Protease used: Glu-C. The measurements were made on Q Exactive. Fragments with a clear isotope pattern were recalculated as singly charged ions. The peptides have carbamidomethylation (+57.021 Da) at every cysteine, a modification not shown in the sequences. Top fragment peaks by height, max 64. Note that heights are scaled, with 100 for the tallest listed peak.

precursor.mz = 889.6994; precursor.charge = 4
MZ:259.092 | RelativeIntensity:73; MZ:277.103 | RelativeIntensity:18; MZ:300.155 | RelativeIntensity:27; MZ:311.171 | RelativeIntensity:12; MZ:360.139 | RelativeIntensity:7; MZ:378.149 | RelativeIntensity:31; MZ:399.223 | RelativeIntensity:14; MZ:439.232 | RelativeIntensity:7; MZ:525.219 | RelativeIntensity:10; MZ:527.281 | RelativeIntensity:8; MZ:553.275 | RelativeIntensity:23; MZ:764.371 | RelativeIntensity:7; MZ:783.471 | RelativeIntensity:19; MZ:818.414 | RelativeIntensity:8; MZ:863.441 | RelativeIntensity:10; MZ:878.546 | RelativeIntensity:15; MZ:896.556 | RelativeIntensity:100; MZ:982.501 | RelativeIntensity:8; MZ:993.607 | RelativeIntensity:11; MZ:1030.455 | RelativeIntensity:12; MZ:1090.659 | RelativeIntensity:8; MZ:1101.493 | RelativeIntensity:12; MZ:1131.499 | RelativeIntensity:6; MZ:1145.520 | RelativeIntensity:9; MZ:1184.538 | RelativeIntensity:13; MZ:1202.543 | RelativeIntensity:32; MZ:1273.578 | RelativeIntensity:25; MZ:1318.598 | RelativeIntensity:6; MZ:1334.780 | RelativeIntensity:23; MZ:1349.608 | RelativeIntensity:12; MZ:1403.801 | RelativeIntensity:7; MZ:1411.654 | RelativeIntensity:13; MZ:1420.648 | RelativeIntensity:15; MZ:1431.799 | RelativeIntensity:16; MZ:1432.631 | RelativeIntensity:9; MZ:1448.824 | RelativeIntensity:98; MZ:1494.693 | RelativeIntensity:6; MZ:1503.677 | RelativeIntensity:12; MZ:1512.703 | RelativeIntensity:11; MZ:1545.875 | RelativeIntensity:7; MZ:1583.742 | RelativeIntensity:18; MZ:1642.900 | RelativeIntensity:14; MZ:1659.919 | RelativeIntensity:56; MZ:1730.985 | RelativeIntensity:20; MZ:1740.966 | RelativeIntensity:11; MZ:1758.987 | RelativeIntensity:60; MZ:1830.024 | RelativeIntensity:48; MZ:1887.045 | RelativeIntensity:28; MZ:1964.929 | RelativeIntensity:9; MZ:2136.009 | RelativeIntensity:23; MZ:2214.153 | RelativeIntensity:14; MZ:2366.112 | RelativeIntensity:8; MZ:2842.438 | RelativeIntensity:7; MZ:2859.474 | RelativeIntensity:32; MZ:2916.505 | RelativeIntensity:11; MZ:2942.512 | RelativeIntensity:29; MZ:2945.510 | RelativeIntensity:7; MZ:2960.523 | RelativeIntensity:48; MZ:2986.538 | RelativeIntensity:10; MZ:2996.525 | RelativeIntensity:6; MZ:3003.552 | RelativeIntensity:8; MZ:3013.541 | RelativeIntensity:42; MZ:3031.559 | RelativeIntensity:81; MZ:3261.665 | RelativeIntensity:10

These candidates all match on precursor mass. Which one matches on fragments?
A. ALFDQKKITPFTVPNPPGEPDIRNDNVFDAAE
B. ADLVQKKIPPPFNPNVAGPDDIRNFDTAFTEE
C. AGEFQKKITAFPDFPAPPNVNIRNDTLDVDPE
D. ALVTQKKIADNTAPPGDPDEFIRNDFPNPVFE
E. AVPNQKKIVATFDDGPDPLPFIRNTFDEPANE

Pick B, ADLVQKKIPPPFNPNVAGPDDIRNFDTAFTEE. For the b and y ions, the match counts are 0 for A, 21 for B, 1 for C, 2 for D and 0 for E.

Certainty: firm
Ion assignments: y2-H2O+ at 259.092, y2+ at 277.103, b3+ at 300.155, internal PNV at 311.171, y3-H2O+ at 360.139, y3+ at 378.149, b4+ at 399.223, internal PPPF at 439.232, y4+ at 525.219, b5+ at 527.281, internal PPPFN at 553.275, b7+ at 783.471, b8-H2O+ at 878.546, b8+ at 896.556, b9+ at 993.607, b10+ at 1090.659, y23-NH3++ at 1273.578, b12+ at 1334.780, b13-NH3+ at 1431.799, b13+ at 1448.824, b14+ at 1545.875, b15-NH3+ at 1642.900, b15+ at 1659.919, a16+ at 1730.985, b16-H2O+ at 1740.966, b16+ at 1758.987, b17+ at 1830.024, b18+ at 1887.045, b21+ at 2214.153, b26-NH3+ at 2842.438, b26+ at 2859.474, b27-H2O+ at 2942.512, b27+ at 2960.523, a28+ at 3003.552, b28-H2O+ at 3013.541, b28+ at 3031.559, b30-H2O+ at 3261.665